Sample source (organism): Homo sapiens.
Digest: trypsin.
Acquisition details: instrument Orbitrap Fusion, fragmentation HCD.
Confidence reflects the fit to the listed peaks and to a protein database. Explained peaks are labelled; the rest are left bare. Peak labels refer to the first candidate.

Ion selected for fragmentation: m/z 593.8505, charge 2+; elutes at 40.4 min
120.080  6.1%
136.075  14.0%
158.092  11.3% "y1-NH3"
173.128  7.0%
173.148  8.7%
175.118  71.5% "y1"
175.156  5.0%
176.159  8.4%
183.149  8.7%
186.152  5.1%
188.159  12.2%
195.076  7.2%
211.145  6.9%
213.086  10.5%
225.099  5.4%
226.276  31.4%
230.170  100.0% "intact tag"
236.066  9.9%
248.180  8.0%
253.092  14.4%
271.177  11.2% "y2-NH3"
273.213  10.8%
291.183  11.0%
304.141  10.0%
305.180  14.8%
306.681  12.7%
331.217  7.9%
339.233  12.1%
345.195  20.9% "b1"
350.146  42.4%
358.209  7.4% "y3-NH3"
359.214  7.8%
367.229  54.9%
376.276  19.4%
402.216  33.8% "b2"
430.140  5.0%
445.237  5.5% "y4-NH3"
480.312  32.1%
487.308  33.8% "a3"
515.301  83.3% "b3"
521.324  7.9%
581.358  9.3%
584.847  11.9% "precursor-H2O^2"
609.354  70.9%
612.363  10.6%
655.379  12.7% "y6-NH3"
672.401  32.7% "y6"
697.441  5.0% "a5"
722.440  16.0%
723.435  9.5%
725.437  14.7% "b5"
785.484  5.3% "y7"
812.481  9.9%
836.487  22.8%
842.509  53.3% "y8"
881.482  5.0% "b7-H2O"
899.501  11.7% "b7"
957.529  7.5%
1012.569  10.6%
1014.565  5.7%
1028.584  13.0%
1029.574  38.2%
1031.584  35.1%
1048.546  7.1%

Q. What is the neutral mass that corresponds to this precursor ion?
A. 1185.686 Da, found by subtracting 1.00728 from the m/z and multiplying the difference by 2.

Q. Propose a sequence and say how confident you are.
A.
1) (tmt)-DGIPISSLR (prob. 0.99)

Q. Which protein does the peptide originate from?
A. Cyclin-dependent kinase 10 (CDK10, Q15131), residues 77 to 85.

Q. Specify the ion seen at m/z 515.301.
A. Ion: b3. m/z: 515.301. Corresponds to the first 3 residues (DGI), charge 1+.

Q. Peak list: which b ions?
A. b1, b2, b3, b5 and b7.

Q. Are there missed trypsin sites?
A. The peptide contains none.